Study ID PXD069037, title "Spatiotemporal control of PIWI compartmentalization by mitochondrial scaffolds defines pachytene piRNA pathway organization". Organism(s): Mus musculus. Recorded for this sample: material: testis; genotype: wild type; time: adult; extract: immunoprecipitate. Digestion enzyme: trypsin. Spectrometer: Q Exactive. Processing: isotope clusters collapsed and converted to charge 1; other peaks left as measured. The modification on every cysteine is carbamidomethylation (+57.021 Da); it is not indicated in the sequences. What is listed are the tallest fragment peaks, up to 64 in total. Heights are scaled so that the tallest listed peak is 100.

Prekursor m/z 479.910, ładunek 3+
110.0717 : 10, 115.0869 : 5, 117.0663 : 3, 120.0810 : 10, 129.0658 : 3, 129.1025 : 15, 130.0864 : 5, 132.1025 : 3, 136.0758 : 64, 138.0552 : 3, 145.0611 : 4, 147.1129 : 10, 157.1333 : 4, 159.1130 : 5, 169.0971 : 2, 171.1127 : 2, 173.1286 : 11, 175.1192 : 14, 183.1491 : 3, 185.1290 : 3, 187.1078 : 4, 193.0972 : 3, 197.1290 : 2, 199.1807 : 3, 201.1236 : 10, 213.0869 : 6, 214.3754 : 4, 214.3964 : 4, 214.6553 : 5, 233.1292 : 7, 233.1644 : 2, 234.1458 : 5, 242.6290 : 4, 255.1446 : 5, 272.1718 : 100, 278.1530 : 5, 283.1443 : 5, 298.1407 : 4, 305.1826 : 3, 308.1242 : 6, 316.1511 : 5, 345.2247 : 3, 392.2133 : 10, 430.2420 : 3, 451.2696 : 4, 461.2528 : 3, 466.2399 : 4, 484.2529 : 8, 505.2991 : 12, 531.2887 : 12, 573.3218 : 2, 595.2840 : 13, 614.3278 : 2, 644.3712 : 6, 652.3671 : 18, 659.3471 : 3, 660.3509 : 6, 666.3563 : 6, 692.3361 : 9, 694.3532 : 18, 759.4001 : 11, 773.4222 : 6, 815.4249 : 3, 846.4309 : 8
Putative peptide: TNLHEVPYPDPR (prob. 0.98)
Calculated mass: 1436.7048 Da
Cleavages seen: 6 of 11
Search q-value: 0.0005
Protein match: Heat shock 70 kDa protein 4L (Hspa4l, P48722)
Protein positions: 447-458
Taxon: Mus musculus
Cleavage: one end was not made by the enzyme
Matched peaks: 110.0717 -> immonium H; 136.0758 -> immonium Y; 175.1192 -> y1; 197.1290 -> internal VP; 213.0869 -> internal PD; 242.6290 -> y4(2+); 255.1446 -> y2-NH3; 272.1718 -> y2; 466.2399 -> b4; 484.2529 -> y4; 595.2840 -> b5; 666.3563 -> a6; 694.3532 -> b6